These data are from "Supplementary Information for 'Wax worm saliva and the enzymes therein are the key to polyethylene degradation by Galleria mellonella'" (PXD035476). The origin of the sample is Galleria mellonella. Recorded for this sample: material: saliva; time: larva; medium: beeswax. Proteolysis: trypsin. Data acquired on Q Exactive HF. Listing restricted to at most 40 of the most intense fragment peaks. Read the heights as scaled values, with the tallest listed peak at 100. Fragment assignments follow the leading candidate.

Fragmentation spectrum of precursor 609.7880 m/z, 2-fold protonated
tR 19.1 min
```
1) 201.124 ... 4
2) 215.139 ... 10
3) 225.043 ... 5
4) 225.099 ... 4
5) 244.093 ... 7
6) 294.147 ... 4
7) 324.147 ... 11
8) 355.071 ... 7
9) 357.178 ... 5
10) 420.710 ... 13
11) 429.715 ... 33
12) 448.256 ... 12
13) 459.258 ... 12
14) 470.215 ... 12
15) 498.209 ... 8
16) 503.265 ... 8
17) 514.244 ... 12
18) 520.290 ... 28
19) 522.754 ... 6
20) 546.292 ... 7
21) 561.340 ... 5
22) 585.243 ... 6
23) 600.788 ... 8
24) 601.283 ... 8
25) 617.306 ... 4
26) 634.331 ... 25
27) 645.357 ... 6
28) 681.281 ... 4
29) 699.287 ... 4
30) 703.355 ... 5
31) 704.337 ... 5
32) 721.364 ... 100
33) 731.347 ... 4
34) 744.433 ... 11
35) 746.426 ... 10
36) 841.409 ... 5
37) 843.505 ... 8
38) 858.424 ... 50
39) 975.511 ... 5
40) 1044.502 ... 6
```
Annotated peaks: 520.290: y4; 634.331: y5; 721.364: y6; 858.424: y7; 429.715: y7(2+); 1044.502: y8; 522.754: y8(2+); 498.209: b4; 585.243: b5; 699.287: b6; 503.265: y4-17; 617.306: y5-17; 703.355: y6-18; 704.337: y6-17; 420.710: y7-18(2+); 514.244: y8-17(2+); 681.281: b6-18; 470.215: a4; 225.099: int. HS; 324.147: int. WH
Putative peptide: SSWHSNPFTR
Assignment confidence: 0.99
Competing matches: n/a
PTMs: none
Calculated monoisotopic mass: 1217.5578 Da
Precursor error: +3.0 ppm
Explained intensity: 70%
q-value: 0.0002
Measured neutral mass: 1217.561 Da
Residues whose order the peaks leave open: P7-R10